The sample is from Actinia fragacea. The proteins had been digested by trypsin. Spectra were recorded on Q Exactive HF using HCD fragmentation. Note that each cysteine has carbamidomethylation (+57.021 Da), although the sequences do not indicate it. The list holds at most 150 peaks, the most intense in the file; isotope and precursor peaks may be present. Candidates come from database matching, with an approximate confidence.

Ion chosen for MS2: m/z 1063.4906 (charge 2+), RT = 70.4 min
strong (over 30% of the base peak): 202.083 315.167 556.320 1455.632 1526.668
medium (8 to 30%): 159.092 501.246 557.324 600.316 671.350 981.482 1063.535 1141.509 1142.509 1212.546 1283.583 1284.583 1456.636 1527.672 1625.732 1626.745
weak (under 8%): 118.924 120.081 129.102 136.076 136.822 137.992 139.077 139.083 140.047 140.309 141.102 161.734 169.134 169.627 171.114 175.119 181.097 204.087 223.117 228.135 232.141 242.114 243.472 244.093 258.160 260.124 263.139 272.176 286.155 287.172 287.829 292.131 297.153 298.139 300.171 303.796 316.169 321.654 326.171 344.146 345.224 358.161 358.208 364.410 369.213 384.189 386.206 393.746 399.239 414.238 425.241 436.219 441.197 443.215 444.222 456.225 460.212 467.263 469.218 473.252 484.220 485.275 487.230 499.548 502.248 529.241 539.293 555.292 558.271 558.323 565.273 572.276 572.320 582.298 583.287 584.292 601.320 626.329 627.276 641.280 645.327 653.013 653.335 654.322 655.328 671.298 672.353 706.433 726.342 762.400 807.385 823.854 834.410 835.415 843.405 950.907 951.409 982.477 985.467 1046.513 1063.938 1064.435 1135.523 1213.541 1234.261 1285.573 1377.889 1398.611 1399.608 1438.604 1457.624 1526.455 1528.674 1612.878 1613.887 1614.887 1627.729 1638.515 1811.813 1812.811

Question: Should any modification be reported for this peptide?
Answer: No, there is none to report.

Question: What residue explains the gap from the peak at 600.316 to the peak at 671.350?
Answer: Gap of 71.034 observed, consistent with residue mass 71.037 for alanine (A).

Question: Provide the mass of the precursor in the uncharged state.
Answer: With 1.00728 as the proton mass, (m/z − 1.00728) × 2 = 2124.967 Da.

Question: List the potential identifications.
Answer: SNIWVAGDAACFYDPNLGR 0.99

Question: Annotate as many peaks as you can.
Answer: 556.320 y5, 1526.668 y14, 315.167 b3, 202.083 b2, 1455.632 b13, 1527.672 y14 13C, 501.246 b4, 1456.636 b13 13C, 1625.732 y15, 671.350 b6, 557.324 y5 13C, 1283.583 y11, 1141.509 y9, 1212.546 y10, 600.316 b5, 1626.745 y15 13C, 981.482 y8, 1142.509 y9 13C, 1284.583 y11 13C, 159.092 Imm-W, 1398.611 y12, 258.160 WV-CO internal, 1528.674 y14 13C2, 834.410 y7, 232.141 y2, 300.171 IW internal, 473.252 a4, 286.155 WV internal, 287.172 a3, 175.119 y1, 1213.541 y10 13C, 1811.813 y16, 1399.608 y12 13C, 572.320 a5, 583.287 b5-NH3, 1812.811 y16 13C, 654.322 b6-NH3, 316.169 b3 13C, 502.248 b4 13C, 985.467 b10, 672.353 b6 13C, 484.220 b4-NH3, 982.477 y8 13C, 539.293 y5-NH3, 601.320 b5 13C, 653.335 b6-H2O, 136.076 Imm-Y, 228.135 NI internal, 399.239 IWV internal, 582.298 b5-H2O, 843.405 b8, 298.139 b3-NH3, 1438.604 b13-NH3, 558.323 y5 13C2, 272.176 IW-CO internal, 120.081 Imm-F, 584.292 b5-NH3 13C, 655.328 b6-NH3 13C, 244.093 AGD internal, 345.224 y3, 835.415 y7 13C, 297.153 b3-H2O, 171.114 VA internal

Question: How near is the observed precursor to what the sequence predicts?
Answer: The theoretical m/z is 1063.4916, which gives an error of -1.0 ppm.

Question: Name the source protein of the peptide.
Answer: Apoptosis-inducing factor 1, mitochondrial-like (LOC116299883, A0A6P8I7A9, Actinia tenebrosa), residues 447 to 465.

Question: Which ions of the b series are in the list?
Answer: b2, b3, b4, b5, b6, b8, b10 and b13.